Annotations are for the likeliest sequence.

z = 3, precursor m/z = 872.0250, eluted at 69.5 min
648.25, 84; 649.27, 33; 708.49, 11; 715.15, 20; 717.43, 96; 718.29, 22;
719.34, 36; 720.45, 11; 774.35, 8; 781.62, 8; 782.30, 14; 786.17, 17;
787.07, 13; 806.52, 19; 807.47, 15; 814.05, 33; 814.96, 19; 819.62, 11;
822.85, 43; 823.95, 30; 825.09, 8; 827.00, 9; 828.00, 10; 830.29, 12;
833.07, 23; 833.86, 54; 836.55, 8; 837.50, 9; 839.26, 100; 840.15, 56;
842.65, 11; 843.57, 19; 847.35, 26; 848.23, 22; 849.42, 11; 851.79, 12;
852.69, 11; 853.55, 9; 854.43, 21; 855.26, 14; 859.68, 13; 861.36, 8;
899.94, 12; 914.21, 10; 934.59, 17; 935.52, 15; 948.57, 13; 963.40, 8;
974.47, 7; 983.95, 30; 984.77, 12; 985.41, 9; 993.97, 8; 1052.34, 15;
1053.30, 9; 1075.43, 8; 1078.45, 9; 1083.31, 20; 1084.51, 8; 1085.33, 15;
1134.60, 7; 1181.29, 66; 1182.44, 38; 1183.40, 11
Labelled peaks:
648.25 y5
719.34 y6 +A
963.40 y8 +DE
1078.45 y9 +D
717.43 y12++ +PEE
781.62 y13++ +E
1052.34 b9
1181.29 b10 +E
948.57 b16++
983.95 b17++ +A
1083.31 b10-H3PO4
839.26 precursor-H3PO4+++
649.27 y5 isotope
720.45 y6 isotope
1053.30 b9 isotope
1084.51 b10-H3PO4 isotope
1182.44 b10 isotope
Putative IDs: {"LLEDVGS[+79.9663]EEEPEEDDEAPFQEK": "fairly confident"}
Elemental formula: C107H161N24O50P
Calculated mass: 2613.0531 Da
Mass error: +0.0 ppm
Explained intensity: 43%
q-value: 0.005
From protein: Nuclear ubiquitous casein and cyclin-dependent kinase substrate 1 (Nucks1, Q80XU3)
Protein positions: 107-128
Protein's organism: Mus musculus
Observed mass: 2613.053 Da
Specificity: one end was not made by the enzyme
Order not shown by the fragments: L1-E9, P11-E13, D15-E16, P18-K22

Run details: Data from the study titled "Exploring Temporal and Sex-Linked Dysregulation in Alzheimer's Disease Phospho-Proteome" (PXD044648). Species of origin: Mus musculus. Peptides were produced with trypsin as the protease. Tandem mass spectra were obtained on LTQ Orbitrap Elite by means of CID fragmentation. MS2 resolution: low (0.5 m/z tolerance).